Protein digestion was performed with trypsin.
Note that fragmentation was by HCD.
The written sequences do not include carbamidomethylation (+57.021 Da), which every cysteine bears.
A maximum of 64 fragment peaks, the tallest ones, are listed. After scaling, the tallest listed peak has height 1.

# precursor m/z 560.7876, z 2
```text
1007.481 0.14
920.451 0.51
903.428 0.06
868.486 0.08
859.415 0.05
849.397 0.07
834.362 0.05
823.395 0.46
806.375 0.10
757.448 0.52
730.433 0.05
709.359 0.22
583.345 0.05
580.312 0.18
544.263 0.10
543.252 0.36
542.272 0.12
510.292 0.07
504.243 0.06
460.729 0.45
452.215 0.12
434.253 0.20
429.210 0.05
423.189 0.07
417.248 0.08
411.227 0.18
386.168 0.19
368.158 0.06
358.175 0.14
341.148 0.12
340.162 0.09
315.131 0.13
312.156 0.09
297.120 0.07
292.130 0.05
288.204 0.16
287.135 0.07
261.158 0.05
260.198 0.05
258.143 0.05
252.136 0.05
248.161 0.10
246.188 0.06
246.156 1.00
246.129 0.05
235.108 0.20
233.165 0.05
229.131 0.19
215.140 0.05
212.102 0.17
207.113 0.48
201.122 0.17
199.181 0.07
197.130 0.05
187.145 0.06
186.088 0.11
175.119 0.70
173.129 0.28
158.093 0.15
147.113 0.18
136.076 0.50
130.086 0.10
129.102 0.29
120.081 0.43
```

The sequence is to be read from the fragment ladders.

The precursor's neutral mass is 1119.561 Da, given m/z 560.7876 and charge 2+.

From a start of water plus a proton (19.018), the y ions read from the C-terminal end:
y1 175.119: +156.101 = R
y2 288.204: +113.085 = L/I
y3 417.248: +129.044 = E
y4 580.312: +163.064 = Y
y5 709.359: +129.047 = E
y6 823.395: +114.036 = N
y7 920.451: +97.056 = P
y8 1007.481: +87.030 = S
From: last y ion; to: whole peptide (MH+); difference: 113.09 = L/I

The matched sequence, ISPNEYELR, has a theoretical mass of 1119.556 Da. Note that the steps do not separate L from I.

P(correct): 0.99
Explained peaks:
175.119: y1
288.204: y2
417.248: y3
580.312: y4
709.359: y5
823.395: y6
920.451: y7
460.729: y7(2+)
1007.481: y8
504.243: y8(2+)
201.122: b2
158.093: y1-NH3
806.375: y6-NH3
903.428: y7-NH3
452.215: y7-NH3(2+)
173.129: a2
341.148: int PNE
136.076: immonium Y